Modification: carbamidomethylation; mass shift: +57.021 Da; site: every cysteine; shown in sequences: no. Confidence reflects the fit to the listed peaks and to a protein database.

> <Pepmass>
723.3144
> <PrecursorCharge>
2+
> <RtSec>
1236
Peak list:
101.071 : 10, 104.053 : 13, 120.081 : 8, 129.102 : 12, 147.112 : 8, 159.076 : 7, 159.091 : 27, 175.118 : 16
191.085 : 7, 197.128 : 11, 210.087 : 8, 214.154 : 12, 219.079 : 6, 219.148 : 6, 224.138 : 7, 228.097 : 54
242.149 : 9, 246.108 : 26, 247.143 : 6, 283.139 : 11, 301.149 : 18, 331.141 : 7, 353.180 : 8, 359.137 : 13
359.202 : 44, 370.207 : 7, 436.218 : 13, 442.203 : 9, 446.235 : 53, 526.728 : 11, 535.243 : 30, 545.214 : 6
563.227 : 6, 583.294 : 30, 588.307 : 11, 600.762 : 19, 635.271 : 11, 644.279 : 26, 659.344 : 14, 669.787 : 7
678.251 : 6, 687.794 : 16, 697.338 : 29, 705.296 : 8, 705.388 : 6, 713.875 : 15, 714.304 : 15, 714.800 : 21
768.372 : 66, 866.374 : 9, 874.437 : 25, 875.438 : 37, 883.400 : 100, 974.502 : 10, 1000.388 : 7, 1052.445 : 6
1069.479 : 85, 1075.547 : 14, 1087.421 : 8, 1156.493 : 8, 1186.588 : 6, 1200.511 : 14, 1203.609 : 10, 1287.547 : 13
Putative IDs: {"ASSMWDANHSPSR": "secure, 99%"}
Molecular formula: C59H88N20O21S
Calculated monoisotopic mass: 1444.6154 Da
Precursor error: -0.8 ppm
Order taken from the database: P11-S12
Assigned peaks: 883.400 y8; 1069.479 y9; 768.372 y7; 228.097 b3-18; 446.235 y4; 359.202 y3; 535.243 y9(2+); 583.294 y5; 697.338 y6; 159.091 imm W; 246.108 b3; 644.279 y11(2+); 714.800 precursor-17(2+); 600.762 y10(2+); 175.118 y1; 687.794 y12(2+); 714.304 precursor-18(2+); 1200.511 y10; 1287.547 y11; 104.053 imm M; 359.137 b4-18; 526.728 y9-17(2+); 635.271 y11-18(2+); 442.203 y8(2+); 866.374 y8-17; 1087.421 b10; 1000.388 b9; 191.085 int(SM-28); 159.076 b2; 563.227 b5; 1052.445 y9-17; 545.214 b5-18; 678.251 b6; 219.079 int(SM)

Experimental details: Sampled organism(s): Actinia fragacea. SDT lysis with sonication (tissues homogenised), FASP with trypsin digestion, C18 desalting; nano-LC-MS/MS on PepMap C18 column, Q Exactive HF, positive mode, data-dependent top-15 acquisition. Conditions of this sample: material: nematocysts; extract: SDT buffer protein extract, trypsin digest. Cleavage enzyme: trypsin. The peptides were measured on Q Exactive HF.